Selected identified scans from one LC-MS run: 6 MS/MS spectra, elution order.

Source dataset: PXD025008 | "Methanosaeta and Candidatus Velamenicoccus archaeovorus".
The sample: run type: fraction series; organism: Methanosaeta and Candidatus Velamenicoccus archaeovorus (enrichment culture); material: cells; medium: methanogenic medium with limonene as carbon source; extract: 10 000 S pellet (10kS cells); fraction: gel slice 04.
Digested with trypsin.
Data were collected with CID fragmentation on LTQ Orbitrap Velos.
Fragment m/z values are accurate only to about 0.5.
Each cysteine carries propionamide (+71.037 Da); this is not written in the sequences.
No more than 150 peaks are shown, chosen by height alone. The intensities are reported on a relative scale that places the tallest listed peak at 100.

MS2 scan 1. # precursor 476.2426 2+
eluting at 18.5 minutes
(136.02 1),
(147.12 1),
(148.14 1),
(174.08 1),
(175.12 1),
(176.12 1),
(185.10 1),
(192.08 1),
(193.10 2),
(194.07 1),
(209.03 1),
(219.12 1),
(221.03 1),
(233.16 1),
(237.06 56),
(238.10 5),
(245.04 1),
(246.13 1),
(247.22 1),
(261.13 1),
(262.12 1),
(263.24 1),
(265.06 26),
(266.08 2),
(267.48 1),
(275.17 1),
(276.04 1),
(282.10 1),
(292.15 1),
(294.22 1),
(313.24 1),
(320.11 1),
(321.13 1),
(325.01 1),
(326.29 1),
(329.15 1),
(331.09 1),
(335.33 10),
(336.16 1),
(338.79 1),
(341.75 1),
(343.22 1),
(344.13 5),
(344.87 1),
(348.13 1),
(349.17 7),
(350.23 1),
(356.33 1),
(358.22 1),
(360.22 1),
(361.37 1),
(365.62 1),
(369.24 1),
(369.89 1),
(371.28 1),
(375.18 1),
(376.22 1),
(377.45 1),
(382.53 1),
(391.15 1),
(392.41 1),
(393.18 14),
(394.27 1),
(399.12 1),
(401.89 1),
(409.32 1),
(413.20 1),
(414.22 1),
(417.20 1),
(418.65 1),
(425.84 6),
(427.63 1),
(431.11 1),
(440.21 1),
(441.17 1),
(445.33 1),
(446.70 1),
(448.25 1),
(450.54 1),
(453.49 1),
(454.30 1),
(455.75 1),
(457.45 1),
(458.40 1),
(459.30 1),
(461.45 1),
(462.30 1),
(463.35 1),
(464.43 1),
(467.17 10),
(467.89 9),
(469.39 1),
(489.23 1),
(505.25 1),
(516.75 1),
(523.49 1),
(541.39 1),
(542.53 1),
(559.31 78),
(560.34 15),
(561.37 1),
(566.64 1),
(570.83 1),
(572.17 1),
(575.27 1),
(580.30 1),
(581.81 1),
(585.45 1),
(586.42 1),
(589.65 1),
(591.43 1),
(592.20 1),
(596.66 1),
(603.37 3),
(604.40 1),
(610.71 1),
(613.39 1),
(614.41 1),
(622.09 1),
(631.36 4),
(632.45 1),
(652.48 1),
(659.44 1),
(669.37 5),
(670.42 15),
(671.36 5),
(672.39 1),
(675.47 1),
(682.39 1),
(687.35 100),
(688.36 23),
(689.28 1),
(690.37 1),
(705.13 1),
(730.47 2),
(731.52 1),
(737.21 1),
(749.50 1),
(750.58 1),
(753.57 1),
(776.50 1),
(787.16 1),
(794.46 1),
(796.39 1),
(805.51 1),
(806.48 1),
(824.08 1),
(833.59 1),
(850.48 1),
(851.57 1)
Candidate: TYQPISDK - 0.99
Monoisotopic mass: 950.4709 Da
Matched intensity: 82%
Neutral mass: 950.471 Da
Assigned peaks: 237.06 -> a2, 265.06 -> b2, 335.33 -> y6-H2O 2+, 344.13 -> y6 2+, 349.17 -> y3, 350.23 -> y3 iso1, 393.18 -> b3, 394.27 -> b3 iso1, 425.84 -> y7 2+, 467.17 -> precursor-H2O 2+, 559.31 -> y5, 560.34 -> y5 iso1, 603.37 -> b5, 604.40 -> b5 iso1, 669.37 -> y6-H2O, 670.42 -> y6-NH3, 671.36 -> y6-NH3 iso1, 687.35 -> y6, 688.36 -> y6 iso1

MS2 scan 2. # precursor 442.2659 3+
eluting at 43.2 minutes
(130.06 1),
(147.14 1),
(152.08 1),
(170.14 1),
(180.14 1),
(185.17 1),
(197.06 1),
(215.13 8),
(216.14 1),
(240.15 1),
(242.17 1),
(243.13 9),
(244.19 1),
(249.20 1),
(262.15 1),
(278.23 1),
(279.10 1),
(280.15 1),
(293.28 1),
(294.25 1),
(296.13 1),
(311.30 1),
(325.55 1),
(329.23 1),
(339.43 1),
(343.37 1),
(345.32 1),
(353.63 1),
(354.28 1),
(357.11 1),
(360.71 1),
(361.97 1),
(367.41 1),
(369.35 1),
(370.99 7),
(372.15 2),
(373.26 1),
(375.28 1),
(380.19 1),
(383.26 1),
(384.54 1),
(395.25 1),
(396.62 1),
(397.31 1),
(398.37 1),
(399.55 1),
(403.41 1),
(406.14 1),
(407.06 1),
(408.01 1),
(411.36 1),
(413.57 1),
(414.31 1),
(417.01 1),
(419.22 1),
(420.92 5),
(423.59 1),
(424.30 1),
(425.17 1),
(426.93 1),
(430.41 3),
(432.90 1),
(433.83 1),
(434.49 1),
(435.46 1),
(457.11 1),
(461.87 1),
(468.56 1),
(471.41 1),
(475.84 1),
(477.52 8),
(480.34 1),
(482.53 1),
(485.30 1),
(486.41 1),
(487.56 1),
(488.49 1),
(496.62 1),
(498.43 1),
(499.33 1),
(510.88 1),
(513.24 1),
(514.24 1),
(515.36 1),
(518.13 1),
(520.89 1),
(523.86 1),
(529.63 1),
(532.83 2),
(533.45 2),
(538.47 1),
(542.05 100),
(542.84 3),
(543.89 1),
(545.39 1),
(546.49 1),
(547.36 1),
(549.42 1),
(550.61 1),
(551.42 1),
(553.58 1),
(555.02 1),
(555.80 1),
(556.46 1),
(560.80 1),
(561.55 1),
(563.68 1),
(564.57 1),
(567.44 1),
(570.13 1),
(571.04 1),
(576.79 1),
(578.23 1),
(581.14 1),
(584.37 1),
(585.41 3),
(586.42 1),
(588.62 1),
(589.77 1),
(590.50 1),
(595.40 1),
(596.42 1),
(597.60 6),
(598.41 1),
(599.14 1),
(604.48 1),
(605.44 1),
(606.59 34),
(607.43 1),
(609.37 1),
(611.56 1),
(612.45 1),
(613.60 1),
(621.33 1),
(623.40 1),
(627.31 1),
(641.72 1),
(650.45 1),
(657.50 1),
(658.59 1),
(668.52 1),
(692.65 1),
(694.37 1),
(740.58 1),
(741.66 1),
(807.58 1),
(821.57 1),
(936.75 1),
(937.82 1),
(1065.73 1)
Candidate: LEELVRPIIDK - 0.99
Monoisotopic mass: 1323.7762 Da
Matched intensity: 77%
Neutral mass: 1323.776 Da
Assigned peaks: 215.13 -> a2, 243.13 -> b2, 370.99 -> b6 2+, 420.92 -> y7 2+, 477.52 -> y8 2+, 542.05 -> y9 2+, 585.41 -> y5, 586.42 -> y5 iso1, 597.60 -> y10-H2O 2+, 606.59 -> y10 2+

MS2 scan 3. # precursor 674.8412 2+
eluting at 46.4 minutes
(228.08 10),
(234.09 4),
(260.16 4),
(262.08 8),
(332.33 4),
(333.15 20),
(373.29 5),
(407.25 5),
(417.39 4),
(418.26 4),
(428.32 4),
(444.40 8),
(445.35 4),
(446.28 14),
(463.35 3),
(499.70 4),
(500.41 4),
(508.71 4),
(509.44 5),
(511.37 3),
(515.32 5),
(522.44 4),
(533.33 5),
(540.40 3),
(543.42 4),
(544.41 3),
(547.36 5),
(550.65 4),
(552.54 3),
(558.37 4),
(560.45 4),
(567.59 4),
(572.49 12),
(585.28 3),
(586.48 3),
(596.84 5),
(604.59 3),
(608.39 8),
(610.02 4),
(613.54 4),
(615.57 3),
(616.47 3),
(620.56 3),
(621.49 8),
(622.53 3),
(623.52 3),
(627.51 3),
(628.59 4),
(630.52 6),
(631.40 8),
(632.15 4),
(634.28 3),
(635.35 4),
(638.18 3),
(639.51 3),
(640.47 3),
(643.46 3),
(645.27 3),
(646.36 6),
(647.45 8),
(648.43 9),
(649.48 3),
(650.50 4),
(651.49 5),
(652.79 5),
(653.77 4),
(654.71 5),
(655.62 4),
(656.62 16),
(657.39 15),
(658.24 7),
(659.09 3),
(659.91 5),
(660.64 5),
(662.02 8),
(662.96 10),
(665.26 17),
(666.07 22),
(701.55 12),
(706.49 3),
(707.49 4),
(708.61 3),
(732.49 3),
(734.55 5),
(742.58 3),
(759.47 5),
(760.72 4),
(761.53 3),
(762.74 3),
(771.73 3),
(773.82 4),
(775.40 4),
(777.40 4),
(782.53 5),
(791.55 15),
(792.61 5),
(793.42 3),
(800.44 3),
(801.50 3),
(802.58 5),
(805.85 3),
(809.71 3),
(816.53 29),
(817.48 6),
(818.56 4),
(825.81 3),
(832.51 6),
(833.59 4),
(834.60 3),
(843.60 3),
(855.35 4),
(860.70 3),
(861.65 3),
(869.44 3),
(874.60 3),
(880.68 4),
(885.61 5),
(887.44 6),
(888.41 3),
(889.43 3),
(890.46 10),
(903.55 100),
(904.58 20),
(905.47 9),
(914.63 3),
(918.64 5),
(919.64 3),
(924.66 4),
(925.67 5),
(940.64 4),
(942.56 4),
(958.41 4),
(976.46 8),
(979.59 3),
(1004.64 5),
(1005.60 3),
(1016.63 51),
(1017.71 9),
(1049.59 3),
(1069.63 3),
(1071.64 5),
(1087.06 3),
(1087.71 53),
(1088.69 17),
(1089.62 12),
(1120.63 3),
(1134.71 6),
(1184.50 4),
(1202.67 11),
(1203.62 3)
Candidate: SCALSDEGAALLK - 0.99
Monoisotopic mass: 1347.6704 Da
Matched intensity: 45%
Neutral mass: 1347.668 Da
Assigned peaks: 262.08 -> b2, 333.15 -> b3, 373.29 -> y3, 418.26 -> a4, 428.32 -> b4-H2O, 444.40 -> y4, 446.28 -> b4, 533.33 -> b5, 572.49 -> y6, 648.43 -> b6, 649.48 -> b6 iso1, 666.07 -> precursor-H2O 2+, 701.55 -> y7, 777.40 -> b7, 816.53 -> y8, 817.48 -> y8 iso1, 887.44 -> b9-H2O, 888.41 -> b9-H2O iso1, 903.55 -> y9, 904.58 -> y9 iso1, 905.47 -> b9, 976.46 -> b10, 1016.63 -> y10, 1017.71 -> y10 iso1, 1069.63 -> y11-H2O, 1087.71 -> y11, 1088.69 -> y11 iso1, 1202.67 -> b12, 1203.62 -> b12 iso1

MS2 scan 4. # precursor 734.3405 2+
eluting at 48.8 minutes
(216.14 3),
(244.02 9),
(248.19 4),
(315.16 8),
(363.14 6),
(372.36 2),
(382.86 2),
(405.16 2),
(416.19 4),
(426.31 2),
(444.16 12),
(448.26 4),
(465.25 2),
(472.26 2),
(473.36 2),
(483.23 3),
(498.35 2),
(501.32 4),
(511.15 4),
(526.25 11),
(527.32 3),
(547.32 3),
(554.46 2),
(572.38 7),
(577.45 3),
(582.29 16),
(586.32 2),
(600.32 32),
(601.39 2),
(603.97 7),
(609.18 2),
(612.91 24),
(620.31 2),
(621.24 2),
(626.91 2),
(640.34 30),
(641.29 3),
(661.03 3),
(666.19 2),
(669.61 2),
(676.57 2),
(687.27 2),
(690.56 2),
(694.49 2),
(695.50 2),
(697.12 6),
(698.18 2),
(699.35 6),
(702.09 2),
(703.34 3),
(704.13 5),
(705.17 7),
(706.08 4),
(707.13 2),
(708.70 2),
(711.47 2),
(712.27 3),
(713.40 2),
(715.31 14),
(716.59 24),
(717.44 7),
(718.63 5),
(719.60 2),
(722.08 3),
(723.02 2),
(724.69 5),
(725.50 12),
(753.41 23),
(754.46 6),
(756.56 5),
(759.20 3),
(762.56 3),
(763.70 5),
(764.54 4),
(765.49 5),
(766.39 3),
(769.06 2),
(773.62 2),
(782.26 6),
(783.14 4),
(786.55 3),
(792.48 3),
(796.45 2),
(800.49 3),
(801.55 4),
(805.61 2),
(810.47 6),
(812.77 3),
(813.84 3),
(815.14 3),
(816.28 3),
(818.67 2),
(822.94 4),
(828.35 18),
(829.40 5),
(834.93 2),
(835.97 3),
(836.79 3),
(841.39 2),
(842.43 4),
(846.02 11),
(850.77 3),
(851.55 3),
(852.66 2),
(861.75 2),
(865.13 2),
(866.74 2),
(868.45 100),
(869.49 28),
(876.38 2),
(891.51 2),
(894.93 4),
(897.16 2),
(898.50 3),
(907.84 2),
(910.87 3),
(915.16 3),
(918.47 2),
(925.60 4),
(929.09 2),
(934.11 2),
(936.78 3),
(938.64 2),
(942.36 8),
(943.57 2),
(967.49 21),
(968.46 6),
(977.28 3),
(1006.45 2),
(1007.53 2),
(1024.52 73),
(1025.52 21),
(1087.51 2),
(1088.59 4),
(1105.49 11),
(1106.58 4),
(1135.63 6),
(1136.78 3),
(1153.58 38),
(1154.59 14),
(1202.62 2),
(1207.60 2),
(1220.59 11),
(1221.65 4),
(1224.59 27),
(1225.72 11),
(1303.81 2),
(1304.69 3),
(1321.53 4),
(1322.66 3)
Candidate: GWAEGVDLNYDTK - 0.99
Monoisotopic mass: 1466.6678 Da
Matched intensity: 66%
Neutral mass: 1466.666 Da
Assigned peaks: 216.14 -> a2, 244.02 -> b2, 248.19 -> y2, 315.16 -> b3, 363.14 -> y3, 416.19 -> a4, 444.16 -> b4, 483.23 -> b5-H2O, 526.25 -> y4, 527.32 -> y4 iso1, 582.29 -> b6-H2O, 600.32 -> b6, 601.39 -> b6 iso1, 612.91 -> y11 2+, 640.34 -> y5, 641.29 -> y5 iso1, 715.31 -> b7, 725.50 -> precursor-H2O 2+, 753.41 -> y6, 754.46 -> y6 iso1, 810.47 -> b8-H2O, 828.35 -> b8, 829.40 -> b8 iso1, 868.45 -> y7, 869.49 -> y7 iso1, 942.36 -> b9, 967.49 -> y8, 968.46 -> y8 iso1, 1006.45 -> y9-H2O, 1024.52 -> y9, 1025.52 -> y9 iso1, 1087.51 -> b10-H2O, 1105.49 -> b10, 1106.58 -> b10 iso1, 1135.63 -> y10-H2O, 1136.78 -> y10-H2O iso1, 1153.58 -> y10, 1154.59 -> y10 iso1, 1202.62 -> b11-H2O, 1207.60 -> y11-NH3, 1220.59 -> b11, 1221.65 -> b11 iso1, 1224.59 -> y11, 1225.72 -> y11 iso1, 1321.53 -> b12, 1322.66 -> b12 iso1

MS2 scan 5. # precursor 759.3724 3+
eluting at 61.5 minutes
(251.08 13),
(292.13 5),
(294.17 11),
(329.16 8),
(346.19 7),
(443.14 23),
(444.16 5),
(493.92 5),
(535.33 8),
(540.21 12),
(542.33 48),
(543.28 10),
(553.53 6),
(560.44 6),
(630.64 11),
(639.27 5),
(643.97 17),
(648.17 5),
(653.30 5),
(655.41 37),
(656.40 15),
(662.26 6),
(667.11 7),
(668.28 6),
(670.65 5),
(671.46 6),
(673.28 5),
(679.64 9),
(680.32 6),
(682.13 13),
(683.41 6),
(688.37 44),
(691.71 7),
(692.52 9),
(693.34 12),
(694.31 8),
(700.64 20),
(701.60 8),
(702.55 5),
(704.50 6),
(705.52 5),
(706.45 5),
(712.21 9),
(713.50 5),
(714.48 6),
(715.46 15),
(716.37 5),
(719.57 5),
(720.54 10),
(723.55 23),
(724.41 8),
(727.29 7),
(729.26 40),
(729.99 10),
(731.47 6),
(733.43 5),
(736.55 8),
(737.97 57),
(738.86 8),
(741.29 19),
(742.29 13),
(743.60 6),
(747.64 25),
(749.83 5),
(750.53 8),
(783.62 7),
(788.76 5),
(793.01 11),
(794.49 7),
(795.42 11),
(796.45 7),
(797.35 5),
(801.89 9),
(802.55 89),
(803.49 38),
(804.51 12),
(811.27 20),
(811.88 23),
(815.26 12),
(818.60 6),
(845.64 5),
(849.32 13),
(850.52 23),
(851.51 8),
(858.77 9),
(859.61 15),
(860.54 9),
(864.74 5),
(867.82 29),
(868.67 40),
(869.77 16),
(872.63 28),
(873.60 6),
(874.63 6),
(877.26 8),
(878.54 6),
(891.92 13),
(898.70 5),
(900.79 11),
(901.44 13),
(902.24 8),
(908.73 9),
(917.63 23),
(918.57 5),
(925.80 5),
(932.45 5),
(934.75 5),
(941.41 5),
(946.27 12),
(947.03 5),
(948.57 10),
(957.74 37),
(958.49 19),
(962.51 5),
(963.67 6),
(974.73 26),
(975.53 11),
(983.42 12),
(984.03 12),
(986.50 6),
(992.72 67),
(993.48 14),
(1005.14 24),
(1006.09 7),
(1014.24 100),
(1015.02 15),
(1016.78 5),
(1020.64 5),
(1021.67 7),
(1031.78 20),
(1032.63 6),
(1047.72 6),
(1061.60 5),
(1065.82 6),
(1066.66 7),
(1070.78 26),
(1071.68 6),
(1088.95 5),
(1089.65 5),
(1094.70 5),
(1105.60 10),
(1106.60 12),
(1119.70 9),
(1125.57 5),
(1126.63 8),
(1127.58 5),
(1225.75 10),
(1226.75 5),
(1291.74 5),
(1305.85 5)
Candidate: VDNGFDNDIRNDVFIVNPGR - 0.99
Monoisotopic mass: 2275.0982 Da
Matched intensity: 36%
Neutral mass: 2275.095 Da
Assigned peaks: 443.14 -> y4, 444.16 -> y4 iso1, 542.33 -> y5, 543.28 -> y5 iso1, 643.97 -> y11 2+, 648.17 -> b6, 655.41 -> y6, 656.40 -> y6 iso1, 688.37 -> b12 2+ or y18 3+, 700.64 -> y12 2+, 737.97 -> b13 2+, 802.55 -> y7, 803.49 -> y7 iso1, 811.27 -> b14 2+, 815.26 -> y14 2+, 867.82 -> b15 2+, 872.63 -> y15 2+, 877.26 -> b8, 901.44 -> y8, 917.63 -> b16 2+, 946.27 -> y16 2+, 974.73 -> y17 2+ or b17 2+, 1014.24 -> b18-H2O 2+, 1031.78 -> y18 2+

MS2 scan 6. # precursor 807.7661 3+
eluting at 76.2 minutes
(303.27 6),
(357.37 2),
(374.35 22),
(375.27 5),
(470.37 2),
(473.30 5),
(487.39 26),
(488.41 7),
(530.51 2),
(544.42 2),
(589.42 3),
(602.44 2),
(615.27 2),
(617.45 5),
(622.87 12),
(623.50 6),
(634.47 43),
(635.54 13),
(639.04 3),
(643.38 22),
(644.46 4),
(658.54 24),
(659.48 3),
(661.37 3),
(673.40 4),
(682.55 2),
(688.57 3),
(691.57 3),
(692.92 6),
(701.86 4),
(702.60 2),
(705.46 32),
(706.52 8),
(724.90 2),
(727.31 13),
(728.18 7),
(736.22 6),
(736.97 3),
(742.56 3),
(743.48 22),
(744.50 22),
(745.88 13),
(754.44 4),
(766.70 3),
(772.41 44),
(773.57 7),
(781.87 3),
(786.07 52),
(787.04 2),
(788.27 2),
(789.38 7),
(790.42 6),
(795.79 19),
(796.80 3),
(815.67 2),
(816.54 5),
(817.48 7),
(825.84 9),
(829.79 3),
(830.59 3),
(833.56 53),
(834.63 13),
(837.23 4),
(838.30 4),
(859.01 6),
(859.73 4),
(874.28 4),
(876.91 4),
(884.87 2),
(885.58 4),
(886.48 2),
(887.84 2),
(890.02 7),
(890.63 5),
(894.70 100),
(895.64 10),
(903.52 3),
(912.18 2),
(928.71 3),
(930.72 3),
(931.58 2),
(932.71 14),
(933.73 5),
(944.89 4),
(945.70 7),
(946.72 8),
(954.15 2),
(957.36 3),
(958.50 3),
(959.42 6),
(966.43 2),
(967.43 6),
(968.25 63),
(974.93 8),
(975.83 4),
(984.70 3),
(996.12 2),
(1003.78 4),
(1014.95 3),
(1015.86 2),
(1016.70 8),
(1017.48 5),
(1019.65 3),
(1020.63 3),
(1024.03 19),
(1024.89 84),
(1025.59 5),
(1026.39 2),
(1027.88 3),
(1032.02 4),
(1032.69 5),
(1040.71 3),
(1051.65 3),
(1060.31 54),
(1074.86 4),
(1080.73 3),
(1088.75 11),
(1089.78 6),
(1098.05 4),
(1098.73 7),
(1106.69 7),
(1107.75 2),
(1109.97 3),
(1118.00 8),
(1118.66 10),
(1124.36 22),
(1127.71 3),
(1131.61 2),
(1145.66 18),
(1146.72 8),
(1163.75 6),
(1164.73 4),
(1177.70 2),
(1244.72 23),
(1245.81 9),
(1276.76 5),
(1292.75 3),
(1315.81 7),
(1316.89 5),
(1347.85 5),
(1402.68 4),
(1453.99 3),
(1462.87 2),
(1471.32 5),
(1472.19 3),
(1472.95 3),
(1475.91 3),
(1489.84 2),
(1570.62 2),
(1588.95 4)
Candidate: LLDMGLEPYLVASSVQAFIAQR - 0.99
Monoisotopic mass: 2420.2774 Da
Matched intensity: 64%
Neutral mass: 2420.276 Da
Assigned peaks: 303.27 -> y2, 374.35 -> y3, 375.27 -> y3 iso1, 473.30 -> b4, 487.39 -> y4, 488.41 -> y4 iso1, 589.42 -> y11 2+, 622.87 -> b11 2+, 634.47 -> y5, 635.54 -> y5 iso1, 643.38 -> b6, 644.46 -> b6 iso1, 658.54 -> b12 2+, 705.46 -> y6, 706.52 -> y6 iso1, 745.88 -> b14 2+, 754.44 -> b7-H2O, 772.41 -> b7, 773.57 -> b7 iso1, 786.07 -> b15-H2O 2+, 825.84 -> y15 2+, 833.56 -> y7, 834.63 -> y7 iso1, 894.70 -> b17 2+, 932.71 -> y8, 933.73 -> y8 iso1, 968.25 -> b18 2+, 1019.65 -> y9, 1024.89 -> b19 2+, 1060.31 -> b20 2+, 1088.75 -> y10-H2O, 1089.78 -> y10-H2O iso1, 1106.69 -> y10, 1107.75 -> y10 iso1, 1124.36 -> b21 2+, 1145.66 -> b10, 1146.72 -> b10 iso1, 1177.70 -> y11, 1244.72 -> b11, 1245.81 -> b11 iso1, 1276.76 -> y12, 1315.81 -> b12, 1316.89 -> b12 iso1, 1489.84 -> b14, 1588.95 -> b15